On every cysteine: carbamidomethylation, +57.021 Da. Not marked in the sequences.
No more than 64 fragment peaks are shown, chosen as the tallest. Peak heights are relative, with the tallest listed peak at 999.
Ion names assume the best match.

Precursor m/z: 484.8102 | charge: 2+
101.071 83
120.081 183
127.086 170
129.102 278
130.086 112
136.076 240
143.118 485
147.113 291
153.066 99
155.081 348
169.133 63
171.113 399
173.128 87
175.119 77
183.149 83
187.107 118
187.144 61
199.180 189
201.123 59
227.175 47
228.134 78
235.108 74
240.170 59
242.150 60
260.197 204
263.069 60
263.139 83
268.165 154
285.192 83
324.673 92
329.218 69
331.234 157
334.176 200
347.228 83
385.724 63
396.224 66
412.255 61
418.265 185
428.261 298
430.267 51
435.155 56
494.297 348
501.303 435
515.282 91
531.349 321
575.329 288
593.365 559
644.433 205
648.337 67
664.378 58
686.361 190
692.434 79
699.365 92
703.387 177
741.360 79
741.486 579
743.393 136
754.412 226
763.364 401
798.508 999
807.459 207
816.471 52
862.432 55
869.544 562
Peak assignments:
* 147.113 = y1
* 260.197 = y2
* 347.228 = y3
* 418.265 = y4
* 531.349 = y5
* 644.433 = y6
* 741.486 = y7
* 798.508 = y8
* 869.544 = y9
* 171.113 = b2
* 228.134 = b3
* 129.102 = y1-H2O
* 130.086 = y1-NH3
* 329.218 = y3-H2O
* 143.118 = a2
* 268.165 = int. GPI
Sequences that fit:
#1 VAGPILASLK | very high
Backbone bonds with an ion: 9 of 9
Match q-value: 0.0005
Measured neutral mass: 967.606 Da

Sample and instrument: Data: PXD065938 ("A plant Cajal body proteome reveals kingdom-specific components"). Species: Nicotiana benthamiana. Enzyme: trypsin. Note that fragments of known charge are reported as if singly charged.